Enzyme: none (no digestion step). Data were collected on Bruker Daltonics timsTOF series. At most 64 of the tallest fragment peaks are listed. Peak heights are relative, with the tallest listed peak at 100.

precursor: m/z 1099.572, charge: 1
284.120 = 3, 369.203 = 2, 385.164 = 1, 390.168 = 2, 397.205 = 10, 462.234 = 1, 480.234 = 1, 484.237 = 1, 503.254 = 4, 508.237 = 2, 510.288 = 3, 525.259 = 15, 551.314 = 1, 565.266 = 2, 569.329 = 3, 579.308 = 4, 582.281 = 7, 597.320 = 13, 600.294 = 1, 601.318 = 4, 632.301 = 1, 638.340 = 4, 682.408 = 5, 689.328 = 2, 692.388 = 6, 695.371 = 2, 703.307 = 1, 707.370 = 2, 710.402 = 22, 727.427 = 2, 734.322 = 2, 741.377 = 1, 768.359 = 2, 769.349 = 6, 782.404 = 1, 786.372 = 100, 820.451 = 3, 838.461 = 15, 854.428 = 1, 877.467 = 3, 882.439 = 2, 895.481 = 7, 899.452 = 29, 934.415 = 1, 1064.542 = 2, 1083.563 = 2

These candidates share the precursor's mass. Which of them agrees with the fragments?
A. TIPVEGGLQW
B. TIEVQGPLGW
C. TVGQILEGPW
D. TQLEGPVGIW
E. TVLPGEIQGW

Best fit: E
Matched fragment ions of the b and y series: 4 for A, 2 for B, 3 for C, 2 for D and 10 for E.

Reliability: almost certain, 99%
Ion assignments:
ion	m/z
y3	390.168
y4	503.254
y5	632.301
y6	689.328
y7	786.372
y8	899.452
b6	597.320
b7	710.402
b8	838.461
b9	895.481
y7-H2O	768.359
y7-NH3	769.349
y8-NH3	882.439
b6-H2O	579.308
b7-H2O	692.388
b8-H2O	820.451
b9-H2O	877.467
a6	569.329
a7	682.408
internal PGE	284.120
internal LPGE	397.205
internal PGEIQ	525.259
internal PGEIQG	582.281